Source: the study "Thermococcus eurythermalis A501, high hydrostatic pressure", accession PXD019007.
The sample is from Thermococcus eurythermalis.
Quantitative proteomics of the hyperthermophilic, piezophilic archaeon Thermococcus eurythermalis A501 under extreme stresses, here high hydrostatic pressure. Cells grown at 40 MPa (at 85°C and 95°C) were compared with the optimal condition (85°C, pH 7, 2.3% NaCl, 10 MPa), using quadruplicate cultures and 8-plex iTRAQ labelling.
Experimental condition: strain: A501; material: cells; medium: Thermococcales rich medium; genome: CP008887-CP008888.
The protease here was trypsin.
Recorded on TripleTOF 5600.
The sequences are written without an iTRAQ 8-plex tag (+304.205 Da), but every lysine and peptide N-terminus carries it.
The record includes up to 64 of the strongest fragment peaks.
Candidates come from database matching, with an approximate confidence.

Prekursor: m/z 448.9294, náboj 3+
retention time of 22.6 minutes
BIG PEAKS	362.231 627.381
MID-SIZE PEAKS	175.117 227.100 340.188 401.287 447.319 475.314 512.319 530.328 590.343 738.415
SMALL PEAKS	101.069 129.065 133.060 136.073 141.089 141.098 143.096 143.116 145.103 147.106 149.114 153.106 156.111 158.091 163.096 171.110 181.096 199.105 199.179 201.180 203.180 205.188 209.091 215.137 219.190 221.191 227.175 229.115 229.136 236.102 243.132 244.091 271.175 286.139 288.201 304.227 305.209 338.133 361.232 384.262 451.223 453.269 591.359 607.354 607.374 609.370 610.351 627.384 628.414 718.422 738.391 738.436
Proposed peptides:
- GLDQPELLR [very high, 99%]
Modifications: only the fixed ones; Theoretical neutral mass: 1343.7716 Da; Mass error: -3.9 ppm; Matched intensity: 68%; Stretches of unproven order: none
Explained peaks:
101.07: imm Q
158.09: y1-17
175.12: y1
199.11: int. PE-28
199.18: int. LL-28
209.09: int. PE-18
215.14: int. EL-28
227.10: int. PE
227.18: int. LL
243.13: int. EL
244.09: int. DQ
271.18: y2-17
288.20: y2
305.21: tag ion
340.19: int. PEL
362.23: b1
384.26: y3-17
401.29: y3
447.32: a2
453.27: int. PELL
475.31: b2
512.32: y4-18
530.33: y4
590.34: b3
609.37: y5-18
610.35: y5-17
627.38: y5
738.42: y6-17